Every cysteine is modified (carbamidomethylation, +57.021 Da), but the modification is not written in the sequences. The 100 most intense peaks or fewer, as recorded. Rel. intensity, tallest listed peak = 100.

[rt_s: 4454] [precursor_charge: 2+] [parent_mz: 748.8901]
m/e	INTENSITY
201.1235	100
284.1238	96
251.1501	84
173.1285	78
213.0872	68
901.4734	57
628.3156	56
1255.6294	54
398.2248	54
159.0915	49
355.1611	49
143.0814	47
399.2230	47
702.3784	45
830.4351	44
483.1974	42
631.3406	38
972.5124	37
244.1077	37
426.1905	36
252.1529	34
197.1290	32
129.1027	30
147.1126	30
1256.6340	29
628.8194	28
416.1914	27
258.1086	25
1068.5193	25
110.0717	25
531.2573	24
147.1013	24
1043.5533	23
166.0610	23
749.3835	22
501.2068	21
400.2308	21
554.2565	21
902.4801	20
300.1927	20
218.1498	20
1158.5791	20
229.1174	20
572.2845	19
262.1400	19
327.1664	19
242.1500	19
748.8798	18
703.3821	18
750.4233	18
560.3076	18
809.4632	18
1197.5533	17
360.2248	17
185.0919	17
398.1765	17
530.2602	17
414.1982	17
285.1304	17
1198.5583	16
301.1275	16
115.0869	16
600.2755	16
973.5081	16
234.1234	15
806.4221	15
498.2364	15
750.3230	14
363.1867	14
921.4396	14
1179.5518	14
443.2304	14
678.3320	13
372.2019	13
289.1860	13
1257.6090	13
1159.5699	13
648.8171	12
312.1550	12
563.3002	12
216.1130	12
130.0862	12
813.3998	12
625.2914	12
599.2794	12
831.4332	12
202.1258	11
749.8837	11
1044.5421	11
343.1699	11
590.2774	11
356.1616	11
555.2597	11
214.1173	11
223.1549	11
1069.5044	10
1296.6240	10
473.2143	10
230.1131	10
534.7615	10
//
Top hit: AAVPDAAAQAAAEAAAK
Confidence in the match: almost certain, 99%
Monoisotopic mass: 1495.7631 Da | Precursor error: +1.7 ppm | Intensity explained: 44% | Cleavages seen: 14 of 16 | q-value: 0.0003 | Source protein: Uncharacterized protein (CHLRE_11g482001v5, A0A2K3D8S7) | Position in protein: 63-79 | Order taken from the database: A12-E13
Peak identities: a2 (115.09); y1-H2O (129.10); y1-NH3 (130.09); b2 (143.08); y1 (147.11); y2-NH3 (201.12); y2-NH3 M+1 (202.13); internal AAA (214.12); y2 (218.15); b3 (242.15); internal DAA (258.11); internal PDA (284.12); internal PDA M+1 (285.13); y3 (289.19); internal VPD (312.16); internal PDAA (355.16); internal PDAA M+1 (356.16); y4 (360.22); internal PDAAAQ (554.26); internal PDAAAQ M+1 (555.26); y6 (560.31); y14 2+ (628.32); y14 2+ M+1 (628.82); y7 (631.34); y8 (702.38); y8 M+1 (703.38); y9 (830.44); y9 M+1 (831.43); y10 (901.47); y10 M+1 (902.48); y11 (972.51); y11 M+1 (973.51); y12 (1043.55); y13 (1158.58); y14 (1255.63); y14 M+1 (1256.63)

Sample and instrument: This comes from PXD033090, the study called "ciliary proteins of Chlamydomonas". Taxon: Chlamydomonas reinhardtii. Sample details: strain: 21gr (CC-1690, mt+); genotype: wild type; material: cilia. Protease for the digest: trypsin. Acquired on Q Exactive HF with HCD.